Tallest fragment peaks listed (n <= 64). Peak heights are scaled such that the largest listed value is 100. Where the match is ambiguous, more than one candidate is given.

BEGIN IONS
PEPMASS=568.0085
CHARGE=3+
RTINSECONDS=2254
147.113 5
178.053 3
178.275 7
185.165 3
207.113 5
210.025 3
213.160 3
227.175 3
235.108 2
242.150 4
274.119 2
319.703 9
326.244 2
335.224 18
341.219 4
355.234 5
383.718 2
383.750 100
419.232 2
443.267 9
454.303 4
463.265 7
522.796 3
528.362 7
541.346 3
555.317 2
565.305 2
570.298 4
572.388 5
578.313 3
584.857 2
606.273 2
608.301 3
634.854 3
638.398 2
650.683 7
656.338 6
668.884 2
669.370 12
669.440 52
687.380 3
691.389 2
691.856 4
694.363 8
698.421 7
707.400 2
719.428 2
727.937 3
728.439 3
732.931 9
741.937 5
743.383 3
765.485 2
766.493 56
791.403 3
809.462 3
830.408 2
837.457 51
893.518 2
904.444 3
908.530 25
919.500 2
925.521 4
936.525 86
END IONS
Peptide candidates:
#1 (carb)-EQLRVPAVPPGVRIK, medium
Measured neutral mass: 1701.004 Da
Fragment annotation: 147.113 y1, 242.150 internal QL, 335.224 y6 2+, 383.718 b6 2+, 383.750 y7 2+, 419.232 b7 2+, 570.298 b4, 572.388 y5, 634.854 b12-H2O 2+, 669.370 b5, 669.440 y6, 765.485 y14 2+, 766.493 y7, 809.462 a7, 837.457 b7, 908.530 a8, 919.500 b8-NH3, 936.525 b8

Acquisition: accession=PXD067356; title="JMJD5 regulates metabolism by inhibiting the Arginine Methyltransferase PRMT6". Organisms in this study: Homo sapiens and Mus musculus. Conditions of this sample: genotype: JMJD5 catalytically dead mutant. Digestion enzyme: trypsin. Instrument used: Orbitrap Fusion Lumos. Fragmentation used: HCD.